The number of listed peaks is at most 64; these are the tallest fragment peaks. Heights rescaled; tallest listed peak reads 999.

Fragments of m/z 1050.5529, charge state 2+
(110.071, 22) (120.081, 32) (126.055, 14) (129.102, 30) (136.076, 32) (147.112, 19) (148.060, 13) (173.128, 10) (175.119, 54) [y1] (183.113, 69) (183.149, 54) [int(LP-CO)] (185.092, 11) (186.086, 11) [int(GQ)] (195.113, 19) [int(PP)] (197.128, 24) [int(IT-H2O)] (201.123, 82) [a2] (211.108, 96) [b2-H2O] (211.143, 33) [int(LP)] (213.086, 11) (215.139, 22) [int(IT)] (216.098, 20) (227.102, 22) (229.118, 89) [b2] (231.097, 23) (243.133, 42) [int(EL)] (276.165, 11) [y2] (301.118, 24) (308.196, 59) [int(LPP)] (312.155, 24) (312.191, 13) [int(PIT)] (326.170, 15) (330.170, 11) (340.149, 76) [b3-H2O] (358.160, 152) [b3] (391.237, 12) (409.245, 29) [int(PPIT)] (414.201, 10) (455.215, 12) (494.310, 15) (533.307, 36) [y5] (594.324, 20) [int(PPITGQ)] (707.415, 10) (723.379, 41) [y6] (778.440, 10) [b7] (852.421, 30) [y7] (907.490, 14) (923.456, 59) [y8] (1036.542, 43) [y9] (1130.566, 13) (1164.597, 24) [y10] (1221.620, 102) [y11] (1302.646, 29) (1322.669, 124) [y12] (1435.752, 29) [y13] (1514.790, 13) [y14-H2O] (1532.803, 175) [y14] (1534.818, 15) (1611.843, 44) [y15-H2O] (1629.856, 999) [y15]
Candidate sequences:
  EVELPPITGQLAEW[+3.9949]GSLTR (90%)
Mods: oxidation to kynurenine on W14
Molecular formula: C93H150N24O31
Monoisotopic mass: 2099.0899 Da
Mass error: +0.6 ppm
Bonds covered: 15 of 18
Measured neutral mass: 2099.091 Da
Residues the ladder does not order: E1-V2, G15-L17

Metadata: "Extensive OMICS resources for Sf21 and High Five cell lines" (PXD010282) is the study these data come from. The study's record names Spodoptera frugiperda and Trichoplusia ni. Cleavage enzyme: trypsin. Fragments with a clear isotope pattern were recalculated as singly charged ions.